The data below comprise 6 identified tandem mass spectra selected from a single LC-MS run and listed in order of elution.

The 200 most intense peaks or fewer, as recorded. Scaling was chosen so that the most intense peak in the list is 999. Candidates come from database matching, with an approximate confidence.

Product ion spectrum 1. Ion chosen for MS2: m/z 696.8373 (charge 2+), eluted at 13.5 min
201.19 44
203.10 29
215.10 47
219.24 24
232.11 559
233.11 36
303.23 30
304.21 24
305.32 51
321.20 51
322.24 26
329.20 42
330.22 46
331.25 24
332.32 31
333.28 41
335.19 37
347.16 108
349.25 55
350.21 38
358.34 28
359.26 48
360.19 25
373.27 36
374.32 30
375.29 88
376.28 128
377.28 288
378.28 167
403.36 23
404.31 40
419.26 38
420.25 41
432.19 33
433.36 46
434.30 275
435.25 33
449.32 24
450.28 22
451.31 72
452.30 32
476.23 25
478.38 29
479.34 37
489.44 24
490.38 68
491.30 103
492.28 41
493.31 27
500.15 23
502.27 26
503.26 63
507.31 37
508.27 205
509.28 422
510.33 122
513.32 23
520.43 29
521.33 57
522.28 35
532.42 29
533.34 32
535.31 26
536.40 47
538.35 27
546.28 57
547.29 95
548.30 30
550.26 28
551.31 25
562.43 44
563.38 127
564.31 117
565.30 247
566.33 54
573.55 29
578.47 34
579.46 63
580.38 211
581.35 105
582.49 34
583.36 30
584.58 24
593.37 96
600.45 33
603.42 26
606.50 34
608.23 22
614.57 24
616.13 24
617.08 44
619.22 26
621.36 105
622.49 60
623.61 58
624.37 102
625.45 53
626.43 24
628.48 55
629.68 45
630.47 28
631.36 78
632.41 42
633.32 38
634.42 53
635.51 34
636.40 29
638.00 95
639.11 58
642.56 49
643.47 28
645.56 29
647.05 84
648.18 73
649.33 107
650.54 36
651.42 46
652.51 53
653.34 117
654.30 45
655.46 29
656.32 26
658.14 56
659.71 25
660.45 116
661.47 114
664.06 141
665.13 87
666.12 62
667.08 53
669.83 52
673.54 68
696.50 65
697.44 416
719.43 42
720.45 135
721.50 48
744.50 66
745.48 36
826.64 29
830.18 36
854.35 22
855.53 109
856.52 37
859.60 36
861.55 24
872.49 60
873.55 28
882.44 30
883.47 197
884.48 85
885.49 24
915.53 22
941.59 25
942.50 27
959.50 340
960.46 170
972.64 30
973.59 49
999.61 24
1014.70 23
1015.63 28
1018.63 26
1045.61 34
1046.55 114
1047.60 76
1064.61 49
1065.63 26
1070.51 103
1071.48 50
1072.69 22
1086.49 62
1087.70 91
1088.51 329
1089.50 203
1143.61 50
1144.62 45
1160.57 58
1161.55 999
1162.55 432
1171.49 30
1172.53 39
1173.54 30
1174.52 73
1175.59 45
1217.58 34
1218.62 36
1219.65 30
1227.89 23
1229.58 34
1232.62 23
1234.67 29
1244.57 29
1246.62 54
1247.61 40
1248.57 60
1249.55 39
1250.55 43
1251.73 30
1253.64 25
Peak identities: 232.11 -> y2 +GR | 347.16 -> y3 +D | 959.50 -> y8 | 434.30 -> b1 +(+304.21)-E | 521.33 -> b2 +S | 649.33 -> b3 +Q | 720.45 -> b4 +A | 883.47 -> b5 +Y | 1046.55 -> b6 +Y | 1161.55 -> b7 +D | 1218.62 -> b8 +G | 631.36 -> b3-18 | 1143.61 -> b7-18 | 621.36 -> a3 | 435.25 -> b1+i | 721.50 -> b4+i | 884.48 -> b5+i | 960.46 -> y8+i | 1047.60 -> b6+i | 1162.55 -> b7+i | 1219.65 -> b8+i
Plausible peptides:
#1 (+304.21)-ESQAYYDGR (confidence 99%)
Backbone bonds with an ion: 8 of 8 | Neutral mass: 1391.660 Da

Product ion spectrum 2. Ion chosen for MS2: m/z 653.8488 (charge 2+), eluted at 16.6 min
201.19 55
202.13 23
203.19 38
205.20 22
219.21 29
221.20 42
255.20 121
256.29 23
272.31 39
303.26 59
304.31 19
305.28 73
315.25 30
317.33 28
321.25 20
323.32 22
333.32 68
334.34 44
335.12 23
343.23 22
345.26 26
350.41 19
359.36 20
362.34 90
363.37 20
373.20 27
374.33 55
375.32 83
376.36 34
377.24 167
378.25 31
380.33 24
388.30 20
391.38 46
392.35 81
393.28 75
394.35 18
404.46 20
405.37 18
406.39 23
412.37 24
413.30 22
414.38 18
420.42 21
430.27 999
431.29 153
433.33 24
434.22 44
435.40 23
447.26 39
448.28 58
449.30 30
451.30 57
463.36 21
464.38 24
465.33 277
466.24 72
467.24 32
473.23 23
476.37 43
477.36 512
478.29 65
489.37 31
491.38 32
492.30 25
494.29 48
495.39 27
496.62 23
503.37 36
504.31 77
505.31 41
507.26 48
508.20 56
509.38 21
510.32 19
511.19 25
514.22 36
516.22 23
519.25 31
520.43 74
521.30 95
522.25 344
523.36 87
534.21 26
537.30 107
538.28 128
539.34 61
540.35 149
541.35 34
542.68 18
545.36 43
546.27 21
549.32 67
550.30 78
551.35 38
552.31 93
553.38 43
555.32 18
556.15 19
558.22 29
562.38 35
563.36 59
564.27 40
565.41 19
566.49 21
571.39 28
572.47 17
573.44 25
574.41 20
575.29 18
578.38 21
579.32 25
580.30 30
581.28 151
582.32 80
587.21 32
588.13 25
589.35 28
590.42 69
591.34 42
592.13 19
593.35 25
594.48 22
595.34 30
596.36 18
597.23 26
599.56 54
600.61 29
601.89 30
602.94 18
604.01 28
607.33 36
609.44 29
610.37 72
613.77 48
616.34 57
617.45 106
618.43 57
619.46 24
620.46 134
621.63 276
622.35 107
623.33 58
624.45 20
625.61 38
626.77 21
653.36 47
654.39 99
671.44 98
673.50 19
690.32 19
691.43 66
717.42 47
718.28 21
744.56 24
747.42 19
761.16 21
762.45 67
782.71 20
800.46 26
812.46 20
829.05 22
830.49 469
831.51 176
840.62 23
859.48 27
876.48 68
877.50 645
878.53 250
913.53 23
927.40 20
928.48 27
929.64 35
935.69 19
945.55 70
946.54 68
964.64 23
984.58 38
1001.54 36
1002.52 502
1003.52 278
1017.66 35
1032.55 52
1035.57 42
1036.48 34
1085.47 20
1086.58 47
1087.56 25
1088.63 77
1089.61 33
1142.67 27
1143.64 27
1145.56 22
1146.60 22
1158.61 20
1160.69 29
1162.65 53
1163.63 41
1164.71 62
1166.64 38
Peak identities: 272.31 -> y2 +PR | 343.23 -> y3 +A | 430.27 -> y4 +S | 545.36 -> y5 +D | 616.34 -> y6 +A | 717.42 -> y7 +T | 830.49 -> y8 +L | 362.34 -> b1 +(+304.21)-G | 477.36 -> b2 +D | 590.42 -> b3 +L | 691.43 -> b4 +T | 762.45 -> b5 +A | 877.50 -> b6 +D | 1035.57 -> b8 +SA | 255.20 -> y2-17 | 562.38 -> a3 | 363.37 -> b1+i | 431.29 -> y4+i | 478.29 -> b2+i | 718.28 -> y7+i | 831.51 -> y8+i | 878.53 -> b6+i | 1036.48 -> b8+i
Plausible peptides:
#1 (+304.21)-GDLTADSAPR (confidence 99%)
Backbone bonds with an ion: 8 of 9 | Neutral mass: 1305.683 Da

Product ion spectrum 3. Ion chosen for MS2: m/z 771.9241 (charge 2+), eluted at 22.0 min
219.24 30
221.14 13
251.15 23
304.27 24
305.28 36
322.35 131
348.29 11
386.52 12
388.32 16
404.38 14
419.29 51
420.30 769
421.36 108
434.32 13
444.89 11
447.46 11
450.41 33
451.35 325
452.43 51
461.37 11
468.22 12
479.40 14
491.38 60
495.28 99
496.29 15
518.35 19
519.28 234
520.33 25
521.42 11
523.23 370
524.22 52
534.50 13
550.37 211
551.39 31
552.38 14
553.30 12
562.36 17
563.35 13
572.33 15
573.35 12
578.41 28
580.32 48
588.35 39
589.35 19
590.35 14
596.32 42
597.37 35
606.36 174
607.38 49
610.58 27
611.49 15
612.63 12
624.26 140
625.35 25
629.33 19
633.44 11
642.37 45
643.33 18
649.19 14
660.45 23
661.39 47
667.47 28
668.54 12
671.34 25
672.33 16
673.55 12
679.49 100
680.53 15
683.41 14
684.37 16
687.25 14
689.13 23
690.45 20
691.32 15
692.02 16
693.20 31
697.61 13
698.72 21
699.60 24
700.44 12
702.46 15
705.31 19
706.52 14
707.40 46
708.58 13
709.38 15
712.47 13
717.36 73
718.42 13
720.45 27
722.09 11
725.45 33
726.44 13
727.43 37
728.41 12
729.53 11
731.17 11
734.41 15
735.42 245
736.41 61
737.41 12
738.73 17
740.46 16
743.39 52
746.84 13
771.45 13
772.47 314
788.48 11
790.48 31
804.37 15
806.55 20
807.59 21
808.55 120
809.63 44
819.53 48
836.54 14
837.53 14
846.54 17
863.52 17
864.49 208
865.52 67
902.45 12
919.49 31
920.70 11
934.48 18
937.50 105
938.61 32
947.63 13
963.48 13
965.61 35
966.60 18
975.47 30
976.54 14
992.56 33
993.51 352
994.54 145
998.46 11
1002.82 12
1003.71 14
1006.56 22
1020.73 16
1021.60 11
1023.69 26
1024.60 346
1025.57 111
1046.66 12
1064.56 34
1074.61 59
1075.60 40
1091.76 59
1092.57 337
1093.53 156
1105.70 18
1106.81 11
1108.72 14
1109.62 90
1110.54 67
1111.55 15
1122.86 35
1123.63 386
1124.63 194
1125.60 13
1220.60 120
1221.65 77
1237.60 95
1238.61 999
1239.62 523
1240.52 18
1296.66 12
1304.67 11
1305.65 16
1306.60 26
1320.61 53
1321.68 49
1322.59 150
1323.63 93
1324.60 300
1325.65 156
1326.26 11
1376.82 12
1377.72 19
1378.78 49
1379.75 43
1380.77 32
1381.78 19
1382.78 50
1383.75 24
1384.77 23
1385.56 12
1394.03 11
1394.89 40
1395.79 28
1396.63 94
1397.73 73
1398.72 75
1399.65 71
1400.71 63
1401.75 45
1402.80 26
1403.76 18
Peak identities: 451.35 -> y1 +K(+304.21) | 550.37 -> y2 +V | 679.49 -> y3 +E | 808.55 -> y4 +E | 937.50 -> y5 +E | 1024.60 -> y6 +S | 1123.63 -> y7 +V | 420.30 -> b1 +(+304.21)-D | 519.28 -> b2 +V | 606.36 -> b3 +S | 735.42 -> b4 +E | 864.49 -> b5 +E | 993.51 -> b6 +E | 1092.57 -> b7 +V | 790.48 -> y4-18 | 919.49 -> y5-18 | 1006.56 -> y6-18 | 588.35 -> b3-18 | 717.36 -> b4-18 | 975.47 -> b6-18 | 1074.61 -> b7-18 | 491.38 -> a2 | 578.41 -> a3 | 707.40 -> a4 | 1064.56 -> a7 | 421.36 -> b1+i | 452.43 -> y1+i | 520.33 -> b2+i | 551.39 -> y2+i | 589.35 -> b3-18+i | 607.38 -> b3+i | 680.53 -> y3+i | 718.42 -> b4-18+i | 736.41 -> b4+i | 809.63 -> y4+i | 865.52 -> b5+i | 938.61 -> y5+i | 976.54 -> b6-18+i | 994.54 -> b6+i | 1025.57 -> y6+i | 1075.60 -> b7-18+i | 1093.53 -> b7+i | 1124.63 -> y7+i
Plausible peptides:
#1 (+304.21)-DVSEEEVK(+304.21) (confidence 99%)
Backbone bonds with an ion: 7 of 7 | Neutral mass: 1541.834 Da

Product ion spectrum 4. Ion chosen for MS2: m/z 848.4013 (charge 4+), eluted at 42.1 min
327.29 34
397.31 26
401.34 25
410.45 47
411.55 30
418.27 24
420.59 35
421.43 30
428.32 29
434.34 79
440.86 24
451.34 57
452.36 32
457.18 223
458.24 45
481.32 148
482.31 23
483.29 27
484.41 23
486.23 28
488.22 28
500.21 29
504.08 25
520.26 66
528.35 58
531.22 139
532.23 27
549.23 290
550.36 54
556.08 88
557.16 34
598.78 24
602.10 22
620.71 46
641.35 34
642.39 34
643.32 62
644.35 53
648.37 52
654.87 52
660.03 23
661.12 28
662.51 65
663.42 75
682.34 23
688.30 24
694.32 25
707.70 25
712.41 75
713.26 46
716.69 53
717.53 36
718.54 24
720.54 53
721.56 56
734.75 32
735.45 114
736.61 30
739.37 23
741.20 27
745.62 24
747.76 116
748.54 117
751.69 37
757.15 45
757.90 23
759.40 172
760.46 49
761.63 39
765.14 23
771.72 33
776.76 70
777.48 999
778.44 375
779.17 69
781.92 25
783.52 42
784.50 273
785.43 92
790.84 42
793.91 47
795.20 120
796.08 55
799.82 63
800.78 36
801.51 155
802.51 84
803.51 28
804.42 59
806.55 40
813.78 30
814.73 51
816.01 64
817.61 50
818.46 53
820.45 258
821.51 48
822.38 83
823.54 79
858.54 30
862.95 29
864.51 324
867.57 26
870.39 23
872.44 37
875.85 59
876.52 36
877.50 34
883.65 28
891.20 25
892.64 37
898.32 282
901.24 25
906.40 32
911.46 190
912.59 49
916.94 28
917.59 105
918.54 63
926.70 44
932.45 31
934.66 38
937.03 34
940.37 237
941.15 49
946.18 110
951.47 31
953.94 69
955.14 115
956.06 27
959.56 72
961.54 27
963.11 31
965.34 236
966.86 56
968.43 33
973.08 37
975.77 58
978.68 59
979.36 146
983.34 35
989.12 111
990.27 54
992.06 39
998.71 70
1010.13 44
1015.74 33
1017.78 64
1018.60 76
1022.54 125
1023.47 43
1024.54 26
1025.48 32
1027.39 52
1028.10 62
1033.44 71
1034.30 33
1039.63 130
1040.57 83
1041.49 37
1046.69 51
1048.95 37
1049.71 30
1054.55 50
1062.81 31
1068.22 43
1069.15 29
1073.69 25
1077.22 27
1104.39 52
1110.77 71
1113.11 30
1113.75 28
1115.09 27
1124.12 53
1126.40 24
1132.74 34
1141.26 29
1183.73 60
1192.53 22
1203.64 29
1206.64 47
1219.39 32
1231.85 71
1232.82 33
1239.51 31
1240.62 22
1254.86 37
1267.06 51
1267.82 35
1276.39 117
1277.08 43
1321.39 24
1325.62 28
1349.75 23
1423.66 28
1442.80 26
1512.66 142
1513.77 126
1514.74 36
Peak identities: 457.18 -> y5 | 642.39 -> y7 +NA | 911.46 -> y10 +APT | 1039.63 -> y11 +Q | 1325.62 -> y14 +SQA | 864.51 -> y27^3 | 946.18 -> y30^3 +SGT | 643.32 -> b8 | 801.51 -> b10 +GT | 898.32 -> b11 +P | 1054.55 -> b12 +R | 1512.66 -> b16 | 1276.39 -> b28^2 | 822.38 -> y9-18 | 481.32 -> b6-18 | 989.12 -> b22-18^2 | 556.08 -> b7 or y12^2 | 1022.54 -> y11-17 or y33^3 | 458.24 -> y5+i | 482.31 -> b6-18+i | 802.51 -> b10+i | 912.59 -> y10+i | 1040.57 -> y11+i | 1513.77 -> b16+i
Plausible peptides:
#1 (+42.01)-AAAATAGSGTPREEEAPGGEAAASQAQAPTNAPGGAR (confidence 90%)
Backbone bonds with an ion: 12 of 36 | Neutral mass: 3389.576 Da

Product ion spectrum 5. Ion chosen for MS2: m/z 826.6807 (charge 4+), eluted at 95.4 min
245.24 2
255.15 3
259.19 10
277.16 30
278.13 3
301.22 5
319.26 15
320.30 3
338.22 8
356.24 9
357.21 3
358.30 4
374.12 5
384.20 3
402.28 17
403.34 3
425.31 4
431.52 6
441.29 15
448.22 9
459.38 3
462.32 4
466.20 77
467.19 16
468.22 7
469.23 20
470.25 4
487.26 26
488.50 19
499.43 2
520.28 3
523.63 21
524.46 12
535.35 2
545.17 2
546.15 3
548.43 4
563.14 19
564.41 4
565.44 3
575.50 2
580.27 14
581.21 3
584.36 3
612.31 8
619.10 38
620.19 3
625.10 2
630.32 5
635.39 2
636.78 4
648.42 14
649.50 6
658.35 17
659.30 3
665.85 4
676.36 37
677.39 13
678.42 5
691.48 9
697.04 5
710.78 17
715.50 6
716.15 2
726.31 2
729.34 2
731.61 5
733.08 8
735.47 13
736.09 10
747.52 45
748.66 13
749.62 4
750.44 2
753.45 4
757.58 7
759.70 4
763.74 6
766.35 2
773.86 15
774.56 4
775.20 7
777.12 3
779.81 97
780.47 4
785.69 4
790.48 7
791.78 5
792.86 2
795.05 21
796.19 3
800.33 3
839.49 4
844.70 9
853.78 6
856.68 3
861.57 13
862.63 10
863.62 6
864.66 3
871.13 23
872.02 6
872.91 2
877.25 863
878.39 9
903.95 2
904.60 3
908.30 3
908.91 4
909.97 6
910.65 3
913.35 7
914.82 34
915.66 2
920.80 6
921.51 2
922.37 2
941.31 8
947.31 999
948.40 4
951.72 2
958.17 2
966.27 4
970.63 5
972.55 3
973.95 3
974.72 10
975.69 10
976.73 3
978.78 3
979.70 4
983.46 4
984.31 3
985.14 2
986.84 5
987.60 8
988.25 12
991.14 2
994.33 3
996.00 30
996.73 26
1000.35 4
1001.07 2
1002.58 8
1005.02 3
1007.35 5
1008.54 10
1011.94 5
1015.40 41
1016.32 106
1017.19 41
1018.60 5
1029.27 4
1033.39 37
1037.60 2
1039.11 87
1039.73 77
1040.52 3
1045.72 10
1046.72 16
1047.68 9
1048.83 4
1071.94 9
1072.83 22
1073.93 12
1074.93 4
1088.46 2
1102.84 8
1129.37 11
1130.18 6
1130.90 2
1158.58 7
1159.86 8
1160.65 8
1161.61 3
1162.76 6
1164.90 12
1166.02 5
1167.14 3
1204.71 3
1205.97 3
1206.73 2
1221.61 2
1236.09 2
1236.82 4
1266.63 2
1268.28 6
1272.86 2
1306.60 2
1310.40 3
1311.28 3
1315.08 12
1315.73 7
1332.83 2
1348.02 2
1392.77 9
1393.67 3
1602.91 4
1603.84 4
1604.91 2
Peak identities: 619.10 -> y8^2 | 877.25 -> y20^3 | 914.82 -> y21^3 +L | 947.31 -> y22^3 +P | 996.00 -> y23^3 +M(+15.99) | 466.20 -> b3 +(+42.01)-M(+15.99)EM(+15.99) | 676.36 -> b5 +PL | 1039.11 -> y24^3 or y15^2 | 467.19 -> b3+i | 677.39 -> b5+i
Plausible peptides:
#1 (+42.01)-M(+15.99)EM(+15.99)PLPPDDQELRNVIDK(+304.21)LAQFVAR (confidence 90%)
Backbone bonds with an ion: 5 of 24 | Neutral mass: 3302.694 Da

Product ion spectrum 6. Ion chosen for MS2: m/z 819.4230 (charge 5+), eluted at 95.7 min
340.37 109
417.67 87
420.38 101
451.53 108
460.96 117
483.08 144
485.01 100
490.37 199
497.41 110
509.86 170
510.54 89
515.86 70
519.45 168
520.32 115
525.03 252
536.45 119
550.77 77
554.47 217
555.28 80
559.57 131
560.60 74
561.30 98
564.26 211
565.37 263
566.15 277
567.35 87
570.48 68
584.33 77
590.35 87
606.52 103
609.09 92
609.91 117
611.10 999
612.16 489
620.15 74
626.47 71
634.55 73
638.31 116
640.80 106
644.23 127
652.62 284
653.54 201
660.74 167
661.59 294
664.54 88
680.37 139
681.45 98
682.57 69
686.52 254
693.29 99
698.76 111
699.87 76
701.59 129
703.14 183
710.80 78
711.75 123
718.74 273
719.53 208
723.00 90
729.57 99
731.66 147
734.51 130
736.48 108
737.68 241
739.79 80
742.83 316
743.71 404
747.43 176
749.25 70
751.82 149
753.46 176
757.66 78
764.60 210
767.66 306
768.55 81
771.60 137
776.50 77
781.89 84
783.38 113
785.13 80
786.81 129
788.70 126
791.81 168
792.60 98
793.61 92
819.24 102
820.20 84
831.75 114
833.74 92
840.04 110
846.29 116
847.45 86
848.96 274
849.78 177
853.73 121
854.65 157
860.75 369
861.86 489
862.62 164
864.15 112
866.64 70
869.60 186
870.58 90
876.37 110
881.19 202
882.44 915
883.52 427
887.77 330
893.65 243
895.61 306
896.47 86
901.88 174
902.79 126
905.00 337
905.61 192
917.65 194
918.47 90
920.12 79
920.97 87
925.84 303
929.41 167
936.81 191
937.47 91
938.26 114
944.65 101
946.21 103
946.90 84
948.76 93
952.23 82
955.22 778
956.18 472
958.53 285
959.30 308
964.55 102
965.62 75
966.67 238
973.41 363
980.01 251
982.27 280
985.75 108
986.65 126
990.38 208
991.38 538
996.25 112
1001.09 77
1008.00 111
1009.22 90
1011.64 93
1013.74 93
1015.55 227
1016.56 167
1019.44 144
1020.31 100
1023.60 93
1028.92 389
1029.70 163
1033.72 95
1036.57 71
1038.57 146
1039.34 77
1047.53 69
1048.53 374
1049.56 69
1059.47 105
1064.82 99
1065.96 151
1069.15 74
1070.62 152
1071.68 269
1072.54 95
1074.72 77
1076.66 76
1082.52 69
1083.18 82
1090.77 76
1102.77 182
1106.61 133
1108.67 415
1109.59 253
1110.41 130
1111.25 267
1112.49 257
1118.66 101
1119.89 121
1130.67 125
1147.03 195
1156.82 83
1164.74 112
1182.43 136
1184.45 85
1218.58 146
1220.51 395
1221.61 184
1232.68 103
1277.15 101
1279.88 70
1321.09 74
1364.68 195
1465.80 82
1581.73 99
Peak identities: 564.26 -> y4 | 869.60 -> y7 +PAH | 1070.62 -> y9 +SN | 1364.68 -> y11 +FF | 955.22 -> y17^2 | 1082.52 -> y20^2 +ALA | 1111.25 -> y21^2 +G | 1182.43 -> y23^2 +AA | 420.38 -> b1 +(+304.21)-D | 519.45 -> b2 +V | 767.66 -> b4 +TF | 882.44 -> b5 +D | 1108.67 -> b7 +PE | 1090.77 -> b7-18 | 768.55 -> b4+i | 870.58 -> y7+i | 883.52 -> b5+i | 1109.59 -> b7+i
Plausible peptides:
#1 (+304.21)-DVTFDPELVDPVVAAGALATSSGIVFFSNPAHPEYR (confidence 99%)
Backbone bonds with an ion: 13 of 35 | Neutral mass: 4092.079 Da

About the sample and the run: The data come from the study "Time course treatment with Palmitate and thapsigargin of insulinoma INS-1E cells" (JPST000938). Species: Rattus rattus. Sample details: material: INS-1E insulinoma cells; strain: INS-1E. Protease used: trypsin. Instrument used: LTQ Orbitrap Velos. Fragmentation used: CID. Fragment tolerance: 0.5 m/z.